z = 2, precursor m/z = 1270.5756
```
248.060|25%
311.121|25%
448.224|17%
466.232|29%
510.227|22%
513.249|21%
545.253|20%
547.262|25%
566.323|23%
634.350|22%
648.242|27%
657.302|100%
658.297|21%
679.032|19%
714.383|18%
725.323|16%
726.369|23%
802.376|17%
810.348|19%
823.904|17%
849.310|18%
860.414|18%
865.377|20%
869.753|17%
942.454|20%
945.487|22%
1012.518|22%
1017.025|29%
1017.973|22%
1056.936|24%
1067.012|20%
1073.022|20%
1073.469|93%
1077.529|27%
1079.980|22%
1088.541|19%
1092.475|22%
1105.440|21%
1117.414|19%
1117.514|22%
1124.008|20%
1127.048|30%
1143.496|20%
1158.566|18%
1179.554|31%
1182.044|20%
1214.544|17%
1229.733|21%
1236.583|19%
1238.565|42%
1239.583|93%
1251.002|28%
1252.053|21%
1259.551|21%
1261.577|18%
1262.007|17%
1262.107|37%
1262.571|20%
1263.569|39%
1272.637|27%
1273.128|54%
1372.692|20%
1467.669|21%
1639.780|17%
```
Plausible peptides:
1) GSIHDFPGFDPNQDAEALYTAM[+15.9949]K: 90%
Chemical formula: C112H162N28O38S | Monoisotopic mass: 2539.1326 Da | Error: +1.6 ppm | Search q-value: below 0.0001 | From protein: Annexin A6 (ANXA6, P08133) | Position in protein: 12-34 | Species: Homo sapiens | Neutral mass: 2539.137 Da
Labelled peaks:
| m/z | ion |
|---|---|
| 448.224 | y_4-18 |
| 466.232 | y_4 |
| 510.227 | b_5 |
| 657.302 | b_6 |
| 865.377 | y_15(2+) |
| 942.454 | y_8 |
| 1073.469 | b_10 |
| 1079.980 | b_20-17(2+) |
| 1124.008 | b_21(2+) |
| 1238.565 | y_11-18 |
| 1261.577 | p-18(2+) |
| 1467.669 | y_13 |

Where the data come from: Derived from Homo sapiens. Cortex homogenised, sarkosyl-insoluble fraction isolated by ultracentrifugation, FASP trypsin digestion with acrylamide alkylation, C18 desalting; nanoElute C18 90 min gradient on timsTOF Pro in DDA-PASEF mode. Conditions of this sample: material: cerebral cortex; clinical group: chronic traumatic encephalopathy; extract: sarkosyl-insoluble fraction. For digestion, trypsin was used. Instrument: timsTOF Pro.